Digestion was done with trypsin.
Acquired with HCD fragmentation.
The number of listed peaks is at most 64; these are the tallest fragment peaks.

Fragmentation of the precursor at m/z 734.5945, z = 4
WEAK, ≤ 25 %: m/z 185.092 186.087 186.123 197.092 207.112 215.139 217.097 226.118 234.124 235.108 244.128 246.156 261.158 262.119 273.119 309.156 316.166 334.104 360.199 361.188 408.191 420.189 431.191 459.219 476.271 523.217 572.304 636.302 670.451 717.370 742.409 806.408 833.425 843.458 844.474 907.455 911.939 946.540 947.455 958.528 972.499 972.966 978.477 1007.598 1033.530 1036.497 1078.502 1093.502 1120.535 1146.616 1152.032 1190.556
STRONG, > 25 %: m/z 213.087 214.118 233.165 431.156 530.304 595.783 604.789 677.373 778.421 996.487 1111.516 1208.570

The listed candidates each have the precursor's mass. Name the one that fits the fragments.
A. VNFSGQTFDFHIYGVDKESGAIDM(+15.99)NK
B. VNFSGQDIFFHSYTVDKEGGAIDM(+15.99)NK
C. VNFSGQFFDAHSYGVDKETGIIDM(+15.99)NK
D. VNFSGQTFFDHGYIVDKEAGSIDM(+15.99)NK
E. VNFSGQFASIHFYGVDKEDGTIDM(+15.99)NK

The answer is C.

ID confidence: 99%
Matched peaks: 261.158 (y2) | 408.191 (y3) | 523.217 (y4) | 636.302 (y5) | 806.408 (y7) | 907.455 (y8) | 1036.497 (y9) | 911.939 (y16^2) | 947.455 (y17^2) | 1078.502 (y19^2) | 1152.032 (y20^2) | 214.118 (b2) | 361.188 (b3) | 244.128 (y2-17) | 459.219 (y4-64) | 572.304 (y5-64) | 742.409 (y7-64) | 843.458 (y8-64) | 972.499 (y9-64) | 197.092 (b2-17) | 431.191 (b4-17) | 186.123 (a2) | 273.119 (int(SGQ)) | 420.189 (int(FSGQ))
Likely also present: IEGEVHPSAILVNPSAITVEK [z=3] - 476.271 (y4) | 844.474 (y8) | 1033.530 (b10) | 1146.616 (b11)